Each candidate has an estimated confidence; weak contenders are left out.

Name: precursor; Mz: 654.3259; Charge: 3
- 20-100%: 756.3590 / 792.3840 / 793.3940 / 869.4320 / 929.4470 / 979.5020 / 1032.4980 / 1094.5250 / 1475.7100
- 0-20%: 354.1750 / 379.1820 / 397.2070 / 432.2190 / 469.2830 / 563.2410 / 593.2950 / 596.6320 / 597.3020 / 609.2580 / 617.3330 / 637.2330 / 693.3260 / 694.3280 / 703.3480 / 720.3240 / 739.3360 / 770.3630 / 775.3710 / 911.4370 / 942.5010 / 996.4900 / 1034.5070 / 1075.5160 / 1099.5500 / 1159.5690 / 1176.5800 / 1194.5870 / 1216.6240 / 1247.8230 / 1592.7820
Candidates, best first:
* GGASVNVC[Carbamidomethyl]ALYLPNSSHSK | 90%
Calculated mass: 1959.9473 Da | Mass error: +4.4 ppm | Cleavages seen: 5 of 18 | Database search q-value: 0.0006 | Precursor neutral mass: 1959.956 Da | Residues whose order the peaks leave open: G1-N6, V7-C8, A9-L10, P13-K19
Fragment annotation:
* 354.18 = b5-H2O
* 739.34 = y7-NH3
* 756.36 = y7
* 869.43 = y8
* 911.44 = b10-H2O
* 929.45 = b10
* 1032.50 = y9
* 1216.62 = y11
* 1475.71 = y13

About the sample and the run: The proteins were cleaved with trypsin. Run on timsTOF Pro.